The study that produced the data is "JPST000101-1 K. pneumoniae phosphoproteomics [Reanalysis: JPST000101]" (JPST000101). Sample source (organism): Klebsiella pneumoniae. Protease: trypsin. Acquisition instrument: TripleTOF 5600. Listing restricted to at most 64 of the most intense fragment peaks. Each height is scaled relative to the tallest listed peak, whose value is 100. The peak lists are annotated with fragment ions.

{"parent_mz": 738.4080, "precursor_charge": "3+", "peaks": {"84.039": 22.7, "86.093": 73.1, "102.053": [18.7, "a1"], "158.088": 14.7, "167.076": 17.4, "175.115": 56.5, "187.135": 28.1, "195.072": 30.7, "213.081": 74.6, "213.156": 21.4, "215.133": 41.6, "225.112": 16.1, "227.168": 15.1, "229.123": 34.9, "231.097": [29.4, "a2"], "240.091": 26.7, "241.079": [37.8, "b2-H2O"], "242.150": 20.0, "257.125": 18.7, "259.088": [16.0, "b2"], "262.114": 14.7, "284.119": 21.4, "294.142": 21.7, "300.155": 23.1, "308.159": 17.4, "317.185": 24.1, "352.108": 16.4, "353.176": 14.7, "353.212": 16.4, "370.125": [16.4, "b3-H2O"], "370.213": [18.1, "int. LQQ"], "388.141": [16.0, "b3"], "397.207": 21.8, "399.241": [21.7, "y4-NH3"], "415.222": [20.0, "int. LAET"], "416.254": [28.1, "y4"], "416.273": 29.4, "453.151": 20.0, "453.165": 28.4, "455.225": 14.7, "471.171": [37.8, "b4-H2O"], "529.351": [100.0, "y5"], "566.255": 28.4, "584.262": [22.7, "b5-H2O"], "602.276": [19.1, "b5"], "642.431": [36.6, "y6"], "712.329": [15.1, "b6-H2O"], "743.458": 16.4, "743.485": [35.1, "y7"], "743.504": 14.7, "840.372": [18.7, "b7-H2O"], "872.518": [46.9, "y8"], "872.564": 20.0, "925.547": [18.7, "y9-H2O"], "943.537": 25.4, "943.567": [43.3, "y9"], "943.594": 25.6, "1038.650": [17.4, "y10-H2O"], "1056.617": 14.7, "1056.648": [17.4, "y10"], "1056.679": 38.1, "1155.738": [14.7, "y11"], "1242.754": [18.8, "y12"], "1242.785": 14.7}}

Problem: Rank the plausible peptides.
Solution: EEETLQQLSVLAETLIVAAR (confident, 99%)

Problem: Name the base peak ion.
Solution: m/z 529.351 is y5: the last 5 residues (IVAAR), charge 1+.